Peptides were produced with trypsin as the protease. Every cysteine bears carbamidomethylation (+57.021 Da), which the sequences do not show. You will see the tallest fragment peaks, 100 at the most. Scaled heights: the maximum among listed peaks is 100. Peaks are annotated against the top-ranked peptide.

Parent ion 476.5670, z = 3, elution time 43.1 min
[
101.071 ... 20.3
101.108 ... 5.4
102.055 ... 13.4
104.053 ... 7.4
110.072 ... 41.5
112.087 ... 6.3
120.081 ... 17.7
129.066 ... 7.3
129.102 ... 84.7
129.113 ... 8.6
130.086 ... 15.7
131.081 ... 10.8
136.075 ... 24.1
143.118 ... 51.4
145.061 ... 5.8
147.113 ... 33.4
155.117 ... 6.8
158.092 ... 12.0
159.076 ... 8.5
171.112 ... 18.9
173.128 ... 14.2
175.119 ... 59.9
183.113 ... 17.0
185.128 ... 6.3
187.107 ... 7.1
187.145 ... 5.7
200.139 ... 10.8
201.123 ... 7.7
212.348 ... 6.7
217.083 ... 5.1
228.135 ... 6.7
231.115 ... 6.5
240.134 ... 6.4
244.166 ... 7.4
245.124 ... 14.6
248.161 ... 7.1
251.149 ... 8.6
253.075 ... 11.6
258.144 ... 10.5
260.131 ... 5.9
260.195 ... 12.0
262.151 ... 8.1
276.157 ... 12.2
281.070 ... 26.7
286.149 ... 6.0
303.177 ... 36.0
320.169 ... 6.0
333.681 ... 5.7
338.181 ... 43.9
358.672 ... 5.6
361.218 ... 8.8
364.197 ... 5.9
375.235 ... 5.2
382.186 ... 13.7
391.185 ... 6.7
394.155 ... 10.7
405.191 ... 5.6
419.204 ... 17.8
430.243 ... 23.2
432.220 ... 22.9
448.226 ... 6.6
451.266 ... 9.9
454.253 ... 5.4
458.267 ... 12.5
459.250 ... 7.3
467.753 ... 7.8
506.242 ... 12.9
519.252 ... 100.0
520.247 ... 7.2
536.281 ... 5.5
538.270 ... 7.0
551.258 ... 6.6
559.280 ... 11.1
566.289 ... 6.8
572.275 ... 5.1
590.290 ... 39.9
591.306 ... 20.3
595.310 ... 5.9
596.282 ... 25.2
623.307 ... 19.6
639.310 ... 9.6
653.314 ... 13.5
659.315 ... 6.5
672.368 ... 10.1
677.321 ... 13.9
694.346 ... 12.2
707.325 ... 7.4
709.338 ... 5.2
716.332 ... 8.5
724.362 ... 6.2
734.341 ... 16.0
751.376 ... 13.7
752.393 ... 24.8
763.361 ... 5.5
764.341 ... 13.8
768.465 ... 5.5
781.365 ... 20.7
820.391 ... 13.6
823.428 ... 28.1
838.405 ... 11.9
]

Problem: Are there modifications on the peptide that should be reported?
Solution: Yes, it is modified: deamidation on N5.

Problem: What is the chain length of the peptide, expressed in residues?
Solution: Length: 14 residues.

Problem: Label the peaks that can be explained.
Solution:
519.252 y4+
175.119 y1+
338.181 b3+
110.072 imm H
590.290 y5+
303.177 y2+
432.220 y3+
101.071 imm Q
183.113 b2-H2O+
734.341 y7+
173.128 a2+
677.321 y6+
751.376 b8+
820.391 b9-H2O+
102.055 imm E
694.346 b7+
158.092 y1-NH3+
838.405 b9+
451.266 b4+
129.113 imm R
716.332 y7-H2O+
201.123 b2+
566.289 b5+
659.315 y6-H2O+
112.087 imm R-NH3
320.169 b3-H2O+
286.149 y2-NH3+
260.131 y4++
358.672 y7-H2O++
572.275 y5-H2O+

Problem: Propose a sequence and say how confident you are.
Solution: SLHIN[Deamidated]GAGSASEQR (near certain)

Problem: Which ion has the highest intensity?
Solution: m/z 519.252, ion y4+, the last 4 residues (SEQR), charge 1+.

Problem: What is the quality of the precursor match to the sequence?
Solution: The error is -0.6 ppm, given a calculated m/z of 476.5673.

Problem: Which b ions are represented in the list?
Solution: b2, b3, b4, b5, b7, b8 and b9.